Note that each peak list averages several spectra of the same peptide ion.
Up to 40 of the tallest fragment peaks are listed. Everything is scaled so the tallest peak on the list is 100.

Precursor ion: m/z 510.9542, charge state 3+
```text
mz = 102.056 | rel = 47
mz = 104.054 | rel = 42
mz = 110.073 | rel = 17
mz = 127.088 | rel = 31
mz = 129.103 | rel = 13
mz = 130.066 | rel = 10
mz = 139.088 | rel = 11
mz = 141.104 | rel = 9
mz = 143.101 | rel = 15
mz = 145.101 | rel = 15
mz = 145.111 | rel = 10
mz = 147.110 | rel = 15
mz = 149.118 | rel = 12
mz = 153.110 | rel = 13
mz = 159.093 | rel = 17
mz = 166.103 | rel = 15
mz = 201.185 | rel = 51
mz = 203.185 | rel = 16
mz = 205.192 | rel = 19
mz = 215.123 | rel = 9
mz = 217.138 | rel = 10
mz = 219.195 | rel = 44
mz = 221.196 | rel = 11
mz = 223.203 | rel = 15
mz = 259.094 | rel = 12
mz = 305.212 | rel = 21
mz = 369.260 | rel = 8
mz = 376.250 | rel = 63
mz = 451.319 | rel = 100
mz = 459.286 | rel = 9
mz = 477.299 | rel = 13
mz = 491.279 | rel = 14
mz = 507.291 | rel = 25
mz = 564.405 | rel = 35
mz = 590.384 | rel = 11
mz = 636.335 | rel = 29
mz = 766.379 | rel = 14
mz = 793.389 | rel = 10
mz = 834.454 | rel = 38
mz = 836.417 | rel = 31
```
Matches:
1. [iTRAQ8plex]-AMEEAMIK[iTRAQ8plex] | 0.99
PTMs: an iTRAQ 8-plex tag on the N-terminus and an iTRAQ 8-plex tag on K8; Calculated mass: 1529.8407 Da; Bonds covered: 6 of 7; Protein's organism: Escherichia coli
Assignments: {"E immonium": 102.056, "M immonium": 104.054, "cleaved tag": 305.212, "b1": 376.250, "y1": 451.319, "b2": 507.291, "y2": 564.405, "b3": 636.335, "b5": 836.417}

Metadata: Organism of origin: Escherichia coli. For these spectra the fragmentation method was HCD.